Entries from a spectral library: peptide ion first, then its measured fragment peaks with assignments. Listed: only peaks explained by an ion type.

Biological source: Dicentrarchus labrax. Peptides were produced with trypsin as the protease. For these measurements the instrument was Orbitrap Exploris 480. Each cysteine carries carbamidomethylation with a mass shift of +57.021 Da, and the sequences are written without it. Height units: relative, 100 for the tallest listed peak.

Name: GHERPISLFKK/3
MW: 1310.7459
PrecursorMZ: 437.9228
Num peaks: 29
120.081 19 F immonium
129.102 100 y1-18
130.086 17 y1-17
147.113 19 y1
167.093 11 a2
195.087 17 b2
240.619 3 b4^2+
275.207 4 y2
289.145 2 b5^2+
345.687 2 b6^2+
389.204 6 b7^2+
418.917 9 y10^3+
431.916 4 parent-18^3+
445.743 4 b8^2+
463.209 2 b4-17
494.816 2 y8^2+
519.281 2 b9^2+
550.334 2 y9-18^2+
550.832 2 y9-17^2+
559.340 14 y9^2+
583.324 2 b10^2+
622.396 3 y5
690.364 2 b6
759.389 4 b7-18
777.401 4 b7
862.489 6 a8
890.485 9 b8
1009.557 5 a9
1037.554 8 b9
Probability: 99%

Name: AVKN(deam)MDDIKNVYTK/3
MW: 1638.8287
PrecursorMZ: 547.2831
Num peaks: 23
129.102 100 y1-18
130.086 16 y1-17
136.075 10 Y immonium
143.118 45 a2
147.113 36 y1
171.113 10 b2
248.161 16 y2
376.718 5 y6^2+
414.237 3 b4
433.261 14 y7^2+
490.199 4 internal KN(deam)MD
490.583 4 y12^3+
490.775 3 y8^2+
523.602 5 y13^3+
613.814 4 y10^2+
624.336 17 y5
671.323 13 y11^2+
726.366 3 y12-18^2+
726.859 5 y12-17^2+
735.370 24 y12^2+
752.431 15 y6
775.331 9 b7
1095.580 3 y9
Probability: 99%

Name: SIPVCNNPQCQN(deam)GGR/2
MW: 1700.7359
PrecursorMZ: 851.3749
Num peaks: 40
133.043 9 C(cam) immonium
169.133 40 internal PV-28
173.128 33 a2
175.119 6 y1
197.128 27 internal PV
201.123 8 b2
226.117 2 internal PQ
232.139 5 y2
275.080 9 internal CN
289.162 38 y3
298.175 6 b3
357.160 21 internal PVC
386.178 3 y4-18
387.165 2 y4-17
389.123 8 internal CNN
404.189 27 y4
459.202 4 y8^2+
471.204 10 internal PVCN
532.249 10 y5
585.244 20 internal PVCNN
644.742 4 y11-17^2+
653.257 12 y11^2+
682.296 2 internal PVCNNP
692.277 18 y6
694.274 2 y12-17^2+
702.789 2 y12^2+
742.803 20 y13-17^2+
751.317 92 y13^2+
820.336 7 y7
900.364 8 y8-17
917.389 100 y8
1014.412 3 y9-17
1031.433 25 y9
1128.452 3 y10-17
1145.474 28 y10
1288.481 7 y11-17
1305.504 47 y11
1404.568 7 y12
1484.606 1 y13-17
1501.628 22 y13
Probability: 99%

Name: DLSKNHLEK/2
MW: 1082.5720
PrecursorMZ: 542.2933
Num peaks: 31
129.102 66 y1-18
130.086 20 y1-17
147.113 39 y1
198.124 6 internal SK-18
201.123 100 a2
216.135 10 internal SK
229.118 18 b2
251.150 4 internal HL
252.108 3 internal NH
258.142 17 y2-18
276.156 17 y2
348.175 7 b6^2+
389.242 9 y3
419.235 5 y7-18^2+
428.238 30 y7^2+
467.236 4 internal SKNH
469.241 8 b8^2+
484.780 13 y8^2+
526.302 7 y4
533.292 11 parent-18^2+
533.785 18 parent-17^2+
622.335 3 y5-18
623.314 5 y5-17
640.343 17 y5
667.355 5 a6
695.347 15 b6
768.437 13 y6
808.430 12 b7
837.458 7 y7-18
855.470 50 y7
937.474 12 b8
Probability: 99%